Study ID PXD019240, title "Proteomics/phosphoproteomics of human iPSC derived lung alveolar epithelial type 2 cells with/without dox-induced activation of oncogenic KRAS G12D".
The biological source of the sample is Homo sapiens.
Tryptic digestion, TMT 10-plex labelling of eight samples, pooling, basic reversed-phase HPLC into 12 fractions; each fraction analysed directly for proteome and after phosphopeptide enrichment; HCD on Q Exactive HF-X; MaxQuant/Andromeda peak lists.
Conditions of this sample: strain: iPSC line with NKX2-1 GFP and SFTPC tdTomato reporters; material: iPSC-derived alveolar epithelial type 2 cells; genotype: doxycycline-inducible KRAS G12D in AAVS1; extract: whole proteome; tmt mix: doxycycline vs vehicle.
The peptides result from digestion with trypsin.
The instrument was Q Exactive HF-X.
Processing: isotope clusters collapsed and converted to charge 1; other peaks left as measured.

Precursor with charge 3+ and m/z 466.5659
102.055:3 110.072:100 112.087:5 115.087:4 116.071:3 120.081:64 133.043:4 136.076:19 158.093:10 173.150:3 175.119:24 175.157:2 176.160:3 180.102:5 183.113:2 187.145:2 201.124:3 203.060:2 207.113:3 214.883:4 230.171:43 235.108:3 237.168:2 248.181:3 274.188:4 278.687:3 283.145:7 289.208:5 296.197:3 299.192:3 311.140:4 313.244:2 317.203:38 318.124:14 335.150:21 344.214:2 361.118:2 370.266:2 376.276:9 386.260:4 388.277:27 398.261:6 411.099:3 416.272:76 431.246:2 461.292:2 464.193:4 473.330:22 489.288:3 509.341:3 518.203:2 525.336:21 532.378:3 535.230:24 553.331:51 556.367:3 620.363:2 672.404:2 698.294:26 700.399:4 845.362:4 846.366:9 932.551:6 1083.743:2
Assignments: imm. H 110.072, b2 416.272, imm. F 120.081, b3 553.331, cleaved tag 230.171, b1 317.203, a2 388.277, y5 698.294, y4 535.230, y1 175.119, y2 335.150, a3 525.336, imm. Y 136.076, y2-NH3 318.124, y1-NH3 158.093, internal FY-CO 283.145, b2-H2O 398.261, imm. R-NH3 112.087, a1 289.208, y3 464.193, internal FY 311.140, y6 845.362, b4 700.399, imm. C(cam) 133.043, internal YA-CO 207.113, imm. E 102.055, internal YA 235.108, y4-NH3 518.203, internal AEC[+57.0215] 361.118, a4 672.404
Likeliest peptide: [+229.1629]-SVHFYAEC[+57.0215]R
Certainty: confident
Runners-up: none
PTMs: a TMT 6/10/11-plex tag on the N-terminus and carbamidomethylation on C8; Elemental formula: C59[13C]4H93N16[15N]O17S; Monoisotopic mass: 1396.6761 Da; Precursor mass error: -0.1 ppm; Share of listed intensity explained: 82%; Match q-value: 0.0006; Organism: Homo sapiens; Precursor neutral mass: 1396.676 Da; Residues the ladder does not order: none